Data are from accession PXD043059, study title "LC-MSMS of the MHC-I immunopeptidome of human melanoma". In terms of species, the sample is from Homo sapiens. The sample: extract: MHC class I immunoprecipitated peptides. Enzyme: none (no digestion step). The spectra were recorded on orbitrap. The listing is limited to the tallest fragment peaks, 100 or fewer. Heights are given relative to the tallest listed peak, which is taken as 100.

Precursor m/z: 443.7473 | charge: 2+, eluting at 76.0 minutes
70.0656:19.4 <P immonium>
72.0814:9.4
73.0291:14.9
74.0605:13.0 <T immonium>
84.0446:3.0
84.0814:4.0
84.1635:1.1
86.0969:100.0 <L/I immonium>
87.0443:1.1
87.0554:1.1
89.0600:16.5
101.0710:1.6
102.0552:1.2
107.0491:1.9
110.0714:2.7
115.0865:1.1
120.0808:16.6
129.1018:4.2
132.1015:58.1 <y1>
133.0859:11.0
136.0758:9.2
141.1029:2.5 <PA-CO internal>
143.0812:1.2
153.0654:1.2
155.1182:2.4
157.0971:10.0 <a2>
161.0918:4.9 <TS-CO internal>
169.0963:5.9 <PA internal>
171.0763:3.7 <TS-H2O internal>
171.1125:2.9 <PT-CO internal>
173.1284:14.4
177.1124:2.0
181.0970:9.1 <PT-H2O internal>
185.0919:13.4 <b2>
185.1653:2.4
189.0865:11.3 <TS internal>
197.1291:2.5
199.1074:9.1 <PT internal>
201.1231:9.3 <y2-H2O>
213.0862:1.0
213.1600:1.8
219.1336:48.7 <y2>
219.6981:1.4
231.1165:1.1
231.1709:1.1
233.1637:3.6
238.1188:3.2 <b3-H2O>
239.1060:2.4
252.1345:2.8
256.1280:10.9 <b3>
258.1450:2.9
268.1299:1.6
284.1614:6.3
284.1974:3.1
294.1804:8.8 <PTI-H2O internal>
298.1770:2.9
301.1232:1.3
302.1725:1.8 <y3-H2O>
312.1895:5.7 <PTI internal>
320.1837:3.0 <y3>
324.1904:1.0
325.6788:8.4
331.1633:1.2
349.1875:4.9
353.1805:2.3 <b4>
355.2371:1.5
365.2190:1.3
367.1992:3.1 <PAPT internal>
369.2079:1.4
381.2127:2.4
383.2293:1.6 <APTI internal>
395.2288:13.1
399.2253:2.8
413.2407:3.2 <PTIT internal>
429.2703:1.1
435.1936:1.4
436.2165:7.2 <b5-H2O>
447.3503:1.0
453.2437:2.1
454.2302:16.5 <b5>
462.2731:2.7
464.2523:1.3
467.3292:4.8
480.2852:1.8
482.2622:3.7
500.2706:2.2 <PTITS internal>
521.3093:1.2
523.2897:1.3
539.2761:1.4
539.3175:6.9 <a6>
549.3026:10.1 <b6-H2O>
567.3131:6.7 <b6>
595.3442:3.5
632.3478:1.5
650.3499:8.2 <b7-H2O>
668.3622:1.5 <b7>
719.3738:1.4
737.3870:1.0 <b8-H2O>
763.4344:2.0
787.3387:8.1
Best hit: SPAPTITSL
How sure: 99%
Calculated monoisotopic mass: 885.4807 Da
Mass error: -0.8 ppm
Share of listed intensity explained: 64%
Cleavages seen: 7 of 8
Protein's organism: Homo sapiens
Precursor neutral mass: 885.480 Da
Residues the ladder does not order: S1-P2